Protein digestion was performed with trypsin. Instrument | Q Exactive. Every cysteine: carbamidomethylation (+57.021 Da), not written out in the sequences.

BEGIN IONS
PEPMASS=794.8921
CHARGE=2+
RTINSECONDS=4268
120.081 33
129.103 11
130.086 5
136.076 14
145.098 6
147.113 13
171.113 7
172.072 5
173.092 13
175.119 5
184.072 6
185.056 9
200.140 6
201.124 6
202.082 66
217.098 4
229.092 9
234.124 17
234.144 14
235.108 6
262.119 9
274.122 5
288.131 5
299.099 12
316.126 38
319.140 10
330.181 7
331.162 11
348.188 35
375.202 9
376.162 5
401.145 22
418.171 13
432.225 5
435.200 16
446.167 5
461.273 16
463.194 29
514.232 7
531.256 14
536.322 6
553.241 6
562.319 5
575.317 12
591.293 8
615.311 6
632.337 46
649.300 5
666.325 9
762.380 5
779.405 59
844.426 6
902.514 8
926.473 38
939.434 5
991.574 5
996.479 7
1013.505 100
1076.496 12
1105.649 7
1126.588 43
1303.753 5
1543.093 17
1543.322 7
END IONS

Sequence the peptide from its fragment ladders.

The precursor, m/z 794.8921 with charge state 2+, has neutral mass 1587.770 Da.

y ladder (C-terminus first), start = water + proton (19.018):
y1 147.113: +128.095 = K
y2 234.144: +87.031 = S
y3 348.188: +114.044 = N
y4 461.273: +113.085 = L/I
y5 575.317: +114.044 = N
y6 632.337: +57.020 = G
y7 779.405: +147.068 = F
y8 926.473: +147.068 = F
y9 1013.505: +87.032 = S
y10 1126.588: +113.083 = L/I
The gap from the last y ion to the whole peptide (MH+) is 462.19, which corresponds to an unread stretch

Series: b; read from: N-terminus; start: a proton (1.007):
b2 202.082: +201.075 = perhaps N + S (order unknown)
b3 316.126: +114.044 = N
b4 463.194: +147.068 = F

These singly charged ions give only part of the sequence: [201.075 Da]NFLSFFGNLNSK. Any L could be I.

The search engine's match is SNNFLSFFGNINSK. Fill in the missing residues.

- SN: calculated 201.075, observed 201.075
Peptide mass: 1587.768 Da (calculated).

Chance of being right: 0.99
Marked peaks:
120.081 imm(F)
129.103 y1-H2O
130.086 y1-NH3
147.113 y1
172.072 int(GN)
184.072 b2-H2O
185.056 b2-NH3
201.124 int(LS)
202.082 b2
217.098 int(SF-H2O)
229.092 int(NN)
234.124 int(NF-CO)
234.144 y2
235.108 int(SF)
262.119 int(NF)
288.131 a3
299.099 b3-NH3
316.126 b3
319.140 int(FGN)
330.181 y3-H2O
331.162 y3-NH3
348.188 y3
375.202 int(NFL)
376.162 int(NNF)
432.225 int(FGNI)
435.200 a4
446.167 b4-NH3
461.273 y4
463.194 b4
575.317 y5
615.311 y6-NH3
632.337 y6
762.380 y7-NH3
779.405 y7
926.473 y8
939.434 b8-H2O
996.479 y9-NH3
1013.505 y9
1126.588 y10